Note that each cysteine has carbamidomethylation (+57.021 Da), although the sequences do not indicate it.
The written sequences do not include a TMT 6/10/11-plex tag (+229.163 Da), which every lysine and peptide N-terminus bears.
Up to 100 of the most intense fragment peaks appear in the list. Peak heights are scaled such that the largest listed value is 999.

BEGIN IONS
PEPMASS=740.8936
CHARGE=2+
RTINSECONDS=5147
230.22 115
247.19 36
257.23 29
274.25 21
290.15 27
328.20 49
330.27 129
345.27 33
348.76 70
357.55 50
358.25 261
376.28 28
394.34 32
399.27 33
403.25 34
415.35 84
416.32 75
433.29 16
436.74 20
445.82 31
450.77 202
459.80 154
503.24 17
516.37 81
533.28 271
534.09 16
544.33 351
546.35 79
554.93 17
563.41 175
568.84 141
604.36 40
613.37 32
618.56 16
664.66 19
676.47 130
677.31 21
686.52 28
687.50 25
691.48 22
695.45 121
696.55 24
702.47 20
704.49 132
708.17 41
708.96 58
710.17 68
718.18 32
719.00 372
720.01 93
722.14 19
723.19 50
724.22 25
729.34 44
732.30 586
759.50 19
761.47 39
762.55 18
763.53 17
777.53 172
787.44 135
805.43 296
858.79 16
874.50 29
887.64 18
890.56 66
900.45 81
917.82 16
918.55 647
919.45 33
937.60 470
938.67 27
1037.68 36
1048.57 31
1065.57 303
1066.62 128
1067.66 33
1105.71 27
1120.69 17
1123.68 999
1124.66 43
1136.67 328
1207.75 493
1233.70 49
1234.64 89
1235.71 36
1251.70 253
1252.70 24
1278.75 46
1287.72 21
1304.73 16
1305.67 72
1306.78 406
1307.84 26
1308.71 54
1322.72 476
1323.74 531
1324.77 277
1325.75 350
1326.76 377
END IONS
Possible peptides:
1. QGECTIFAAVR (prob. 0.99)
Mods: only the fixed ones; Molecular formula: C61[13C]4H106N17[15N]O19S; Calculated mass: 1479.7707 Da; Mass error: +1.3 ppm; Bond coverage: 10 of 10; Protein match: Mediator of RNA polymerase II transcription subunit 14 (MED14, O60244); Protein positions: 1430-1440; Protein's organism: Homo sapiens; Observed mass: 1479.773 Da; Stretches of unproven order: none
Labelled peaks: 257.23 (y2-NH3); 274.25 (y2); 328.20 (y3-NH3); 330.27 (a1); 345.27 (y3); 358.25 (b1); 399.27 (y4-NH3); 415.35 (b2); 416.32 (y4); 516.37 (a3); 544.33 (b3); 546.35 (y5-NH3); 563.41 (y5); 676.47 (y6); 677.31 (y6 iso1); 686.52 (b4-H2O); 704.49 (b4); 732.30 (parent-H2O++); 759.50 (y7-H2O); 777.53 (y7); 787.44 (b5-H2O); 805.43 (b5); 890.56 (a6); 900.45 (b6-H2O); 918.55 (b6); 919.45 (b6 iso1); 937.60 (y8); 938.67 (y8 iso1); 1065.57 (b7); 1066.62 (y9); 1067.66 (y9 iso1); 1105.71 (y10-H2O); 1123.68 (y10); 1124.66 (y10 iso1); 1136.67 (b8); 1207.75 (b9); 1278.75 (a10); 1306.78 (b10); 1307.84 (b10 iso1)

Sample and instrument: The sample originates from Homo sapiens. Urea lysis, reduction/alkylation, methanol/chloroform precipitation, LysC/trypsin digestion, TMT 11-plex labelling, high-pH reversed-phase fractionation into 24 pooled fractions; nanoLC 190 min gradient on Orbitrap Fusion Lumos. Recorded for this sample: run type: fraction series; strain: Jurkat; material: cells; health: T-cell acute lymphoblastic leukemia cell line; time: 4 hours; tmt channels: vehicle (DMSO) x3, ALV1 1 µM, ALV2 1 µM; fraction: 12. Cleaved with trypsin. The instrument was Orbitrap Fusion Lumos, and the fragmentation method was CID. Fragment masses are of low resolution, good to about 0.5 m/z.